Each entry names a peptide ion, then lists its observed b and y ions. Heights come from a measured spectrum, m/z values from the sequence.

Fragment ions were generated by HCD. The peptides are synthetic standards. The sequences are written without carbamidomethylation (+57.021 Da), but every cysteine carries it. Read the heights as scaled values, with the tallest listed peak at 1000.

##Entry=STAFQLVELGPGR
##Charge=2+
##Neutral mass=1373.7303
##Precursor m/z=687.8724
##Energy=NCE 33
Mass, Height, Annotation
175.119, 96, y1+
189.087, 136, b2+
232.140, 13, y2+
260.124, 269, b3+
329.193, 254, y3+
364.208, 6, y7++
386.215, 716, y4+
407.193, 119, b4+
484.780, 13, y9++
499.299, 464, y5+
535.251, 71, b5+
558.314, 17, y10++
628.341, 746, y6+
648.335, 72, b6+
727.410, 1000, y7+
747.404, 18, b7+
840.494, 901, y8+
876.446, 9, b8+
968.552, 528, y9+
989.530, 8, b9+
1046.552, 15, b10+
1115.621, 227, y10+
1186.658, 115, y11+
//

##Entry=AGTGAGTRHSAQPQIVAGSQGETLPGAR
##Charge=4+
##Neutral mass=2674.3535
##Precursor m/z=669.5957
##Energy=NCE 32
Mass, Height, Annotation
129.066, 30, b2+
175.119, 75, y1+
200.619, 137, y4++
257.161, 16, y5++
287.135, 14, b4+
303.178, 72, y3+
400.230, 1000, y4+
440.885, 40, b14+++
464.746, 13, y9++
478.580, 37, b15+++
484.239, 31, b11++
511.602, 38, b16+++
513.314, 184, y5+
535.281, 17, b17+++
548.268, 214, b12++
554.289, 17, b18+++
583.299, 21, b19+++
596.794, 56, b13++
614.362, 408, y6+
644.993, 61, b21+++
660.824, 653, b14++
672.342, 25, b8+
717.366, 614, b15++
743.405, 103, y7+
759.384, 15, b24+++
766.900, 371, b16++
773.404, 30, y23+++
800.426, 461, y8+
802.419, 247, b17++
809.401, 34, b9+
830.929, 145, b18++
874.445, 75, b19++
896.433, 22, b10+
928.485, 47, y9+
938.475, 58, b20++
966.985, 64, b21++
967.470, 87, b11+
1031.507, 35, b22++
1072.538, 23, y11+
1082.031, 21, b23++
1095.529, 183, b12+
1143.575, 30, y12+
//

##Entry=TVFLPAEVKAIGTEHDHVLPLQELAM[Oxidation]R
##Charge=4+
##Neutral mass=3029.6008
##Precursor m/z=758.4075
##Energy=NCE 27
Mass, Height, Annotation
175.119, 13, y1+
201.123, 168, b2+
348.192, 72, b3+
461.276, 13, b4+
487.260, 38, y8++
506.276, 14, y4+
635.318, 23, y5+
661.866, 15, y11++
719.380, 9, y12++
758.407, 1000, y20+++
758.408, 1000, b7+
763.377, 20, y6+
852.430, 17, y14++
857.451, 278, y23+++
876.461, 11, y7+
895.146, 49, y24+++
902.954, 12, y15++
931.465, 29, y16++
944.169, 310, y25+++
973.514, 62, y8+
988.007, 15, y17++
1023.525, 36, y18++
1029.555, 18, b19++
1086.598, 18, y9+
1087.573, 28, y19++
1185.666, 9, y10+
1285.673, 10, y23++
//

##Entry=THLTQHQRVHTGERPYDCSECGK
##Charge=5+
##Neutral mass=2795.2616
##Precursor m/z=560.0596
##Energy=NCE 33
Mass, Height, Annotation
147.113, 149, y1+
204.134, 200, y2+
239.114, 1000, b2+
352.198, 231, b3+
359.685, 35, b6++
364.165, 303, y3+
413.555, 82, b10+++
447.237, 59, b11+++
453.246, 71, b4+
493.208, 147, y4+
501.765, 58, b8++
558.210, 41, y9++
580.240, 192, y5+
581.304, 35, b5+
619.829, 99, b10++
650.956, 154, y16+++
686.340, 140, b17+++
693.643, 406, y17+++
729.293, 381, y12++
739.329, 399, y18+++
740.270, 167, y6+
768.694, 90, b19+++
779.817, 251, y13++
782.015, 150, y19+++
811.709, 88, b20+++
815.698, 101, y20+++
848.346, 63, y14++
853.392, 49, y21+++
//

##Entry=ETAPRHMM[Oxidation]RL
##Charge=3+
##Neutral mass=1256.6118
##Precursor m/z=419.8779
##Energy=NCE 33
Mass, Height, Annotation
132.102, 52, y1+
231.098, 75, b2+
288.203, 86, y2+
352.173, 42, y5++
430.223, 119, y6++
435.238, 169, y3+
478.749, 1000, y7++
514.268, 712, y8++
555.289, 37, b5+
564.792, 402, y9++
566.279, 212, y4+
703.338, 101, y5+
//

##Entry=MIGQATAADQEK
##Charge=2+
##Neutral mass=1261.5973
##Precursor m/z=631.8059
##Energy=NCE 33
Mass, Height, Annotation
147.113, 62, y1+
245.132, 425, b2+
276.155, 52, y2+
302.153, 92, b3+
381.685, 11, y7++
404.214, 130, y3+
430.212, 67, b4+
481.233, 10, y9++
501.249, 63, b5+
519.241, 201, y4+
566.286, 14, y11++
590.278, 263, y5+
602.297, 9, b6+
661.315, 310, y6+
673.334, 8, b7+
762.363, 491, y7+
833.400, 617, y8+
961.458, 61, y9+
1018.480, 1000, y10+
1131.564, 56, y11+
//